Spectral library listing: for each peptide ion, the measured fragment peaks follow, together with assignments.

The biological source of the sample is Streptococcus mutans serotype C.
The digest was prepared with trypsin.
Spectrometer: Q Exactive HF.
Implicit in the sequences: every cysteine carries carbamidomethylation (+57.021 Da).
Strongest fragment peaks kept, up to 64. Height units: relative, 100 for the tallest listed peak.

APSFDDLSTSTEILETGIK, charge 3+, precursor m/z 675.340
BEGIN PEAKS
141.102 <11> a2;
143.118 <8>;
147.113 <17> y1;
153.066 <10>;
169.097 <14> b2;
171.076 <10>;
173.128 <20>;
175.119 <11>;
177.101 <4>;
185.092 <10> int. PS;
197.129 <9>;
201.123 <12> y4-NH3^2;
207.113 <11>;
213.086 <8> int. TE-H2O;
215.139 <10> int. EI-CO;
231.096 <17> int. TE;
243.134 <11> int. EI;
254.114 <8>;
260.196 <9> y2;
288.119 <5> int. ETG;
288.203 <4>;
317.217 <22> y3;
326.169 <4>;
383.194 <4>;
401.202 <9> int. LETG;
408.183 <8>;
418.264 <53> y4;
447.188 <22> int. PSFD;
458.709 <5>;
486.293 <8>;
514.288 <5>;
516.205 <4>;
529.299 <12> y5-H2O;
543.736 <4>;
544.206 <8>;
547.308 <56> y5;
562.212 <25> int. PSFDD;
615.239 <5> b6-H2O;
633.250 <30> b6;
660.391 <100> y6;
667.357 <8>;
700.362 <10>;
718.337 <5> a7;
728.325 <8> b7-H2O;
746.333 <23> b7;
773.474 <82> y7;
815.353 <26> b8-H2O;
833.365 <9> b8;
846.485 <4>;
884.504 <9> y8-H2O;
898.389 <8>;
902.518 <35> y8;
916.406 <8> b9-H2O;
934.412 <4> b9;
956.491 <10>;
1003.582 <25>;
1037.537 <9>;
1054.564 <10>;
1086.467 <11>;
1090.586 <13> y10;
1104.495 <7>;
1233.520 <5> b12-H2O;
1242.651 <4>;
1251.528 <10> b12
END PEAKS
Match confidence: almost certain